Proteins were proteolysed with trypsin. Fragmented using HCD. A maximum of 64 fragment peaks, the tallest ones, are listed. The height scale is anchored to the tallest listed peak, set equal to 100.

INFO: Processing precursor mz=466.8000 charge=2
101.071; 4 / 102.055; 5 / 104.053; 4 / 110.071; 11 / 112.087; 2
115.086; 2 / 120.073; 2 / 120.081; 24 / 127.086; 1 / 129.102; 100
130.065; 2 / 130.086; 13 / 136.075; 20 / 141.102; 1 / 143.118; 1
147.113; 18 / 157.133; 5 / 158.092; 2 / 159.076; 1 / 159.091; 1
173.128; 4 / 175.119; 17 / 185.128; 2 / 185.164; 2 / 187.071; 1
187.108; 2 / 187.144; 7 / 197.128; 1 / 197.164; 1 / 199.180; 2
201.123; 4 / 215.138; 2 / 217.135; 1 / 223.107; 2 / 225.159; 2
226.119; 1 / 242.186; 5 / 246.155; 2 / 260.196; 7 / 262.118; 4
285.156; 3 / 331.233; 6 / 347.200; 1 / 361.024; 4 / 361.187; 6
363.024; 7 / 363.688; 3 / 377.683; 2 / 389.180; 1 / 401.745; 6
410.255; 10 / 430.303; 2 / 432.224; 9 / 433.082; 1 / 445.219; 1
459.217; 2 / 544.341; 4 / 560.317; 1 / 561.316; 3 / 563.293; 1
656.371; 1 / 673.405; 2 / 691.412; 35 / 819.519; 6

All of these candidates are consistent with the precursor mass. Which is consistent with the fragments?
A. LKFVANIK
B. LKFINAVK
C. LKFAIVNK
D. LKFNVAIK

Answer: D (LKFNVAIK).

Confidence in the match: 99%
Assignments: Imm-F (120.081), y1-H2O+ (129.102), y1-NH3+ (130.086), y1+ (147.113), b2-NH3+ (225.159), b2+ (242.186), y2+ (260.196), NVA internal (285.156), y3+ (331.233), FNV internal (361.187), y7-NH3++ (401.745), y7++ (410.255), y4+ (430.303), FNVA internal (432.224), y5+ (544.341), b6-NH3+ (656.371), b6+ (673.405), y6+ (691.412), y7+ (819.519)